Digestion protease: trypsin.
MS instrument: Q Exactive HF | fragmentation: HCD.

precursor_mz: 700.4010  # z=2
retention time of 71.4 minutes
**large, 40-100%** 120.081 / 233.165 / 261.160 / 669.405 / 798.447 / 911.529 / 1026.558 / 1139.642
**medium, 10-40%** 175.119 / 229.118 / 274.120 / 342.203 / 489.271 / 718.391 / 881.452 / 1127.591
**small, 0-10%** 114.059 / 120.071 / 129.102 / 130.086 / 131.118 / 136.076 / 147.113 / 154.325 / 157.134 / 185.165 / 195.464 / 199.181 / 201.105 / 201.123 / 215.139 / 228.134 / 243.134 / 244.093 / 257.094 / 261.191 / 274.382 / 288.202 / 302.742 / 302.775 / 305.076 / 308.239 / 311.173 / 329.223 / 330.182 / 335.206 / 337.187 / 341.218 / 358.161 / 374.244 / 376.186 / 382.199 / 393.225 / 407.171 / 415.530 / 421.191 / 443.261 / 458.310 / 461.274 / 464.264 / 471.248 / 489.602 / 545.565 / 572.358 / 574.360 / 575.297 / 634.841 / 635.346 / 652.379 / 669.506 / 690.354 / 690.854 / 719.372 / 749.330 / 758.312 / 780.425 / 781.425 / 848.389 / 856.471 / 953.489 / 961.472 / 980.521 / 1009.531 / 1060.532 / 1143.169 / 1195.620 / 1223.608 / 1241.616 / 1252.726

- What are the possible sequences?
  FLIDIEPNGLLR
Confidence: firm, 99%

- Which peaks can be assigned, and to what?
  175.119: y1 +R | 288.202: y2 +L | 458.310: y4 +GL | 669.405: y6 +PN | 335.206: y6 2+ | 798.447: y7 +E | 911.529: y8 +I | 1026.558: y9 +D | 1139.642: y10 +I | 1252.726: y11 +L | 261.160: b2 +FL | 374.244: b3 +I | 489.271: b4 +D | 652.379: y6-NH3 | 781.425: y7-NH3 | 1009.531: y9-NH3 | 233.165: a2 | 461.274: a4 | 201.123: int ID-CO | 215.139: int IE-CO | 229.118: int ID | 243.134: int IE | 342.203: int LID | 358.161: int DIE | 471.248: int IDIE | 120.081: imm F

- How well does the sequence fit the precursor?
  From the calculated m/z, 700.4008, an error of +0.2 ppm follows.

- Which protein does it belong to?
  Protein Obscurin (Obsc, A8DYP0), residues 2763 to 2774.